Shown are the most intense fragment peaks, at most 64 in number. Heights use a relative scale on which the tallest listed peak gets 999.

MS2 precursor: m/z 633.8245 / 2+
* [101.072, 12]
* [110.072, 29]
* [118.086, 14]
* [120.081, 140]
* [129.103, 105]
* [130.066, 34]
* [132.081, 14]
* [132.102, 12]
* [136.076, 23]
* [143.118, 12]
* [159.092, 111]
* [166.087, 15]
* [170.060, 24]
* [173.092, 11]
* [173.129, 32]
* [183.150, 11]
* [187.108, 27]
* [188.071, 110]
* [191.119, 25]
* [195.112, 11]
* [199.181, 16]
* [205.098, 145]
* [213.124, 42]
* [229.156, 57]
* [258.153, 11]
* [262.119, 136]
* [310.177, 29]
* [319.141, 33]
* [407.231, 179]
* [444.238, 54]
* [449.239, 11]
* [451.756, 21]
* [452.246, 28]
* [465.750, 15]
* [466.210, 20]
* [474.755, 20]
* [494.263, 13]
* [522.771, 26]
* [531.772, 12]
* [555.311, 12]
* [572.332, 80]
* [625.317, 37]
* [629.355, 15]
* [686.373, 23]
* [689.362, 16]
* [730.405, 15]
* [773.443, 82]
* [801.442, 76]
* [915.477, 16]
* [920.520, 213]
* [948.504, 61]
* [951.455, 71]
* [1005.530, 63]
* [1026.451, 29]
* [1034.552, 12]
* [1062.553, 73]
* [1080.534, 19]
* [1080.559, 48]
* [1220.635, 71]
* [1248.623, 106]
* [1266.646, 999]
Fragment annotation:
205.098	y1 +W
262.119	y2 +G
319.141	y3 +G
466.210	y4 +F
258.153	b2 +RT
444.238	b3 +W
572.332	b4 +K
629.355	b5 +G
730.405	b6 +T
801.442	b7 +A
948.504	b8 +F
474.755	b8^2
1005.530	b9 +G
1062.553	b10 +G
531.772	b10^2
555.311	b4-17
465.750	b8-18^2
494.263	b9-18^2
522.771	b10-18^2
773.443	a7
1034.552	a10
625.317	precursor-17^2
1266.646	precursor
120.081	immonium F
159.092	immonium W
Peptide: RTWKGTAFGGW
Estimated confidence: 99%
PTMs: none
Chemical formula: C60H83N17O14
Calculated mass: 1265.6305 Da
Cleavages seen: 9 of 10
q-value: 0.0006
Protein match: Alcohol dehydrogenase class-3 (ADH5, P11766)
Protein positions: 312-322

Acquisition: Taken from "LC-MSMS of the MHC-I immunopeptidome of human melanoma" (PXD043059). Taxonomy: Homo sapiens. Conditions of this sample: extract: MHC class I immunoprecipitated peptides. Was there a digestion step? No, the peptides were measured without protease treatment. Mass spectrometer: orbitrap.